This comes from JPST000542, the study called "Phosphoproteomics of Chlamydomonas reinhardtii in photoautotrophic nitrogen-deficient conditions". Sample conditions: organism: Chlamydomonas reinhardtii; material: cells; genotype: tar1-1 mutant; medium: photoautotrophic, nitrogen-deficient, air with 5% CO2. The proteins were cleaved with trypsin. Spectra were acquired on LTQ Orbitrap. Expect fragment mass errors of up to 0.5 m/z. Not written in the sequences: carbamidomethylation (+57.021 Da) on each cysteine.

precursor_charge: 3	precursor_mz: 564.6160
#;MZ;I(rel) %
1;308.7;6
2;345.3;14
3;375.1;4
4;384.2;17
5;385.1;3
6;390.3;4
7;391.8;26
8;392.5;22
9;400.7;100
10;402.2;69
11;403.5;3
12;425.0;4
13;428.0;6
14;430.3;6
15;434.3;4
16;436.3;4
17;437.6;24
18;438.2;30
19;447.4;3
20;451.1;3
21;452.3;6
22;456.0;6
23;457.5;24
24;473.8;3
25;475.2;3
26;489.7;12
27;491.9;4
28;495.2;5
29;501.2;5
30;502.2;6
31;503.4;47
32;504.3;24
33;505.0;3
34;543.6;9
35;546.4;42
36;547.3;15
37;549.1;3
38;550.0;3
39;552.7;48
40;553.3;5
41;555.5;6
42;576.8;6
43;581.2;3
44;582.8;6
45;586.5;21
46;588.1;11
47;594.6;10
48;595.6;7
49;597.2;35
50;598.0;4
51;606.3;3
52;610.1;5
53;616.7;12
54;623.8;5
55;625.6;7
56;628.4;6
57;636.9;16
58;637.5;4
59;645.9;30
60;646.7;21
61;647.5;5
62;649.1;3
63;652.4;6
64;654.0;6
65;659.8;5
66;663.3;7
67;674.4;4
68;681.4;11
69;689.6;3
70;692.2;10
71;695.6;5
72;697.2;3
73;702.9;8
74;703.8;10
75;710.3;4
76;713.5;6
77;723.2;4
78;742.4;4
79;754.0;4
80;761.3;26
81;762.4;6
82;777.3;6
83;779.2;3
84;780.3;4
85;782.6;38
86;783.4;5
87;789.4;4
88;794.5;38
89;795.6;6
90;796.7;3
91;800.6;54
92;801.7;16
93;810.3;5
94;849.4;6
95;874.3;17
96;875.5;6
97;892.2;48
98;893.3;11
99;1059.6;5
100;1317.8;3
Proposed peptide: AGDS[+79.9663]APLSLPSLTGGLR
ID confidence: 0.99
PTMs: phosphorylation on S4 | Monoisotopic mass: 1690.8291 Da | Error: -1.7 ppm | Matched intensity: 58% | Cleavages seen: 8 of 16 | Observed mass: 1690.826 Da | Residues the ladder does not order: A1-G2, D3-L7, P10-L12, L16-R17
Fragment assignments: y3 at 345.3, b5-H3PO4 at 384.2, b5-H3PO4 isotope at 385.1, y8-H2O 2+ at 391.8, y8 2+ at 400.7, y4 at 402.2, y9 2+ at 457.5, b11-H3PO4 2+ at 489.7, y5 at 503.4, b12-H3PO4 2+ at 546.4, b12-H2O 2+ at 586.5, b13-H3PO4 2+ or y12-H2O 2+ at 597.2, b13-H2O 2+ at 636.9, b13 2+ at 645.9, b8-H3PO4 at 681.4, b7 at 692.2, b15 2+ at 702.9, b8-H2O at 761.3, b8-H2O isotope at 762.4, b8 at 779.2, y15 2+ at 782.6, b9-H3PO4 at 794.5, b9-H3PO4 isotope at 795.6, y8 at 800.6, y8 isotope at 801.7, b9 at 892.2, b9 isotope at 893.3